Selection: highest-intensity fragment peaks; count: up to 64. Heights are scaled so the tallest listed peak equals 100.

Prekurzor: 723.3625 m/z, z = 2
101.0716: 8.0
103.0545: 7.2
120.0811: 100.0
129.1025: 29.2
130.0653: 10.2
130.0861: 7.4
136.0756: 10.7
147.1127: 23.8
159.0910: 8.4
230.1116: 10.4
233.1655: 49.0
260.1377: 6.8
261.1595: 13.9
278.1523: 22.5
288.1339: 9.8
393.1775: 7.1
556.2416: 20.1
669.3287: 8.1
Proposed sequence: IFTWTQLYDMK (confidence 99%)
Chemical formula: C69H100N14O18S; Calculated monoisotopic mass: 1444.7061 Da; Share of listed intensity explained: 95%; Bonds covered: 6 of 10; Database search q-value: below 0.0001; Observed mass: 1444.710 Da; Order taken from the database: I1-F2, T3-Q6
Ion assignments: {"147.1127": "y1", "278.1523": "y2", "393.1775": "y3", "556.2416": "y4", "669.3287": "y5", "261.1595": "b2", "129.1025": "y1-H2O", "130.0861": "y1-NH3", "233.1655": "a2", "230.1116": "internal-TQ", "260.1377": "internal-TW-CO", "288.1339": "internal-TW", "101.0716": "immonium Q", "120.0811": "immonium F", "136.0756": "immonium Y", "159.0910": "immonium W"}

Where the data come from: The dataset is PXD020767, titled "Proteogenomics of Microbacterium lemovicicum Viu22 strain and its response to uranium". In terms of species, the sample is from Microbacterium sp. LEw-1055. Experimental condition: strain: Viu22. Digestion was done with trypsin. Which instrument? Q Exactive HF.